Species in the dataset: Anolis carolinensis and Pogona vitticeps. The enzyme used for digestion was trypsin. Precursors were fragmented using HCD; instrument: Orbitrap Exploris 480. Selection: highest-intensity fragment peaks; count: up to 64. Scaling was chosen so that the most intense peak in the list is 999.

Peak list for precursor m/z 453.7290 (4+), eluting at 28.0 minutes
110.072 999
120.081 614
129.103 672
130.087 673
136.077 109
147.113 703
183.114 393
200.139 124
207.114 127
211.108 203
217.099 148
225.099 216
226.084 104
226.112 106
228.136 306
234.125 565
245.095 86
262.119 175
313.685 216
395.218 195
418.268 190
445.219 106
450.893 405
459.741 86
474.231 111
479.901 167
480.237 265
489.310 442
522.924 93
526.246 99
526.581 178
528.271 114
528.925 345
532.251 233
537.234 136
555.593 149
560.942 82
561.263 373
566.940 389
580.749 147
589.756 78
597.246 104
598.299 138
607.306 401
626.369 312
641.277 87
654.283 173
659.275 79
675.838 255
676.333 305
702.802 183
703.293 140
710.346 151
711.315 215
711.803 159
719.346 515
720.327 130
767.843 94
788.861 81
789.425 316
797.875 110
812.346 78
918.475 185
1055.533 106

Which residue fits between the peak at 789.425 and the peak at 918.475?
gap=129.050; residue=glutamate (E); residue mass=129.043

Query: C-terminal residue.
Lysine (K).

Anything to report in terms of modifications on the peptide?
No, there is none to report.

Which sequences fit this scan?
{"LNFSHGTHEYHAGTIK": 0.99}

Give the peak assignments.
* 110.07 = immonium H
* 120.08 = immonium F
* 129.10 = y1-H2O
* 130.09 = y1-NH3
* 136.08 = immonium Y
* 147.11 = y1
* 200.14 = a2
* 211.11 = b2-NH3
* 225.10 = int(SH)
* 228.14 = b2
* 234.13 = int(NF-CO)
* 262.12 = int(NF)
* 313.69 = y6(2+)
* 395.22 = y7(2+)
* 418.27 = y4
* 450.89 = y12(3+)
* 459.74 = y8(2+)
* 479.90 = y13(3+)
* 480.24 = y13(3+) isotope
* 489.31 = y5
* 528.27 = y9(2+)
* 528.93 = y14(3+)
* 566.94 = y15(3+)
* 598.30 = y11-H2O(2+)
* 607.31 = y11(2+)
* 626.37 = y6
* 675.84 = y12(2+)
* 710.35 = y13-H2O(2+)
* 719.35 = y13(2+)
* 767.84 = b14-H2O(2+)
* 789.43 = y7
* 918.48 = y8
* 1055.53 = y9

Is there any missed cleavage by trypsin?
Missed cleavages: none.